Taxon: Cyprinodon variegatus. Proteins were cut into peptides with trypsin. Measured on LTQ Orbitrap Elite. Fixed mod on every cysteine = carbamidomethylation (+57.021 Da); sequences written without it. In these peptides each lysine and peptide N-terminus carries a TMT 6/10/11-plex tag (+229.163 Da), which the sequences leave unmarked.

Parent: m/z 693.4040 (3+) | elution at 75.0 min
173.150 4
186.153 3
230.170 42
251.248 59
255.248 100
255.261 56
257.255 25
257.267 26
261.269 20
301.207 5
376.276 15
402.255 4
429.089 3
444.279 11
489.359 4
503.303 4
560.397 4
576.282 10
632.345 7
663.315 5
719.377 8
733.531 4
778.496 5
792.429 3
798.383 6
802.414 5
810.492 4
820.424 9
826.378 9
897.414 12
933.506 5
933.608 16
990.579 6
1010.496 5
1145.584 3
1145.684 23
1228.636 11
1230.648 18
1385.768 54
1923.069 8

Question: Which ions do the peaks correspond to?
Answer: y1 at 376.276; y2 at 733.531; y4 at 933.608; y6 at 1145.684; b1 at 301.207; b2 at 402.255; b3 at 503.303; b4 at 632.345; b5 at 719.377; b6 at 820.424; b7 at 933.506; b9 at 1145.584; b6-H2O at 802.414; a6 at 792.429; whole tag at 230.170

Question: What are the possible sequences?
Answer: ATTESTLPDAEKK
Posterior probability: 99%
Also possible: none in contention

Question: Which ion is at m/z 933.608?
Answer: You are looking at y4 at m/z 933.608, which corresponds to the last 4 residues (AEKK), charge 1+.

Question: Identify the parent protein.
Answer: Uncharacterized protein (A0A3Q2G4Z6), residues 192 to 204.

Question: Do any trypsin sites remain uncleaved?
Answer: Yes, 1; the enzyme did not cut after K12.